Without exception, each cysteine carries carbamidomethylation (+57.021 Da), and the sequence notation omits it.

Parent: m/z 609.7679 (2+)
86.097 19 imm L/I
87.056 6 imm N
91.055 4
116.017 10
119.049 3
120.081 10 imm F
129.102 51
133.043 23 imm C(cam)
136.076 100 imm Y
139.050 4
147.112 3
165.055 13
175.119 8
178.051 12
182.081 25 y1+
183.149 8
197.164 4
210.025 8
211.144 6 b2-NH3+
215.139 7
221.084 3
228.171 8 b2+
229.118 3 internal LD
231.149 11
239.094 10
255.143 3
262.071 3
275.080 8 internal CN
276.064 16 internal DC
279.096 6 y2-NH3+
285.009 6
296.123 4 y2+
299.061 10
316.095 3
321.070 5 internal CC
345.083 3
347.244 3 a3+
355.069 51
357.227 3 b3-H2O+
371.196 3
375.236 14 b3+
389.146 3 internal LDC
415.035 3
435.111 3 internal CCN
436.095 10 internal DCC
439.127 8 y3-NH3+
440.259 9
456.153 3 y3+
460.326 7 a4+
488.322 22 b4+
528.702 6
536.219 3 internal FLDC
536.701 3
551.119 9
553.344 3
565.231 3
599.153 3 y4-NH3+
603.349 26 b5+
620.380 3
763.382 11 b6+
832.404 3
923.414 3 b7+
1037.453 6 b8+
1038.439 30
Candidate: KVFLDCCNY
Certainty: confident
Modifications: only the fixed ones
Chemical formula: C53H79N13O16S2
Mass error: +0.3 ppm
Explained intensity: 54%
Bonds covered: 7 of 8
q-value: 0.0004
Organism: Homo sapiens
Order not shown by the fragments: K1-V2

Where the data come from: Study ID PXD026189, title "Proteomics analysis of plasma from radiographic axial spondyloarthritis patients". The sample comes from Homo sapiens. The sample: material: depleted plasma; treatment: adalimumab; clinical group: axial spondyloarthritis, non-responder. The sample was digested using trypsin. Note that the instrument was Q Exactive HF.